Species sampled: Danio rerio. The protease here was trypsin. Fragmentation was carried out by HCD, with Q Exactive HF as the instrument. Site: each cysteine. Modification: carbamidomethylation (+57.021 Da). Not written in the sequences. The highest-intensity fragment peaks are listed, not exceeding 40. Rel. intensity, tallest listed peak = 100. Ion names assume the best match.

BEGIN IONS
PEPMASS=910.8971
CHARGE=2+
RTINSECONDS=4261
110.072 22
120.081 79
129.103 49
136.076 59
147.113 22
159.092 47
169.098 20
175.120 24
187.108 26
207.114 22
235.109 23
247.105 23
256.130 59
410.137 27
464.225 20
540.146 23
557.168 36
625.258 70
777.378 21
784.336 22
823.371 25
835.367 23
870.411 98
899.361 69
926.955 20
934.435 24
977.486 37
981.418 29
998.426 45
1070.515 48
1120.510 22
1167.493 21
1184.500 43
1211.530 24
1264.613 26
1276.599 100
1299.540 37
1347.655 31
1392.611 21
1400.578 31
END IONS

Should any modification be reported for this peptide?
Yes, this peptide carries oxidation on M12 and dioxidation on M13.

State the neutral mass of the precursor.
From (m/z − 1.00728) × 2 we get 1819.780 Da.

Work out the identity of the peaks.
120.081 [Imm-F]; 159.092 [Imm-W]; 169.098 [b2-H2O]; 187.108 [b2]; 207.114 [internal-SF-CO]; 235.109 [internal-SF]; 247.105 [y2]; 256.130 [b3-H2O]; 410.137 [y3]; 540.146 [y4-NH3]; 557.168 [y4]; 784.336 [y6]; 823.371 [b7]; 835.367 [y7-CH4SO]; 899.361 [y7]; 934.435 [y8-CH4SO]; 981.418 [y8-NH3]; 998.426 [y8]; 1120.510 [y9-CH4SO]; 1167.493 [y9-NH3]; 1184.500 [y9]; 1264.613 [b11]; 1299.540 [y10]; 1347.655 [b12-CH4SO]; 1400.578 [y11]

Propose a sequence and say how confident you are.
* VSSFTDWVDKVM(+15.99)M(+31.99)NN, probability 90%

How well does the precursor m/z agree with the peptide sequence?
theoretical_mz=910.8951; error=+2.2 ppm.

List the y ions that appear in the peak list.
y2, y3, y4, y6, y7, y8, y9, y10 and y11.

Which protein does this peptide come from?
Elastase 3-like (ela3l, A2BGP5), residues 255 to 269.

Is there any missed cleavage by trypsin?
1 missed: after K10.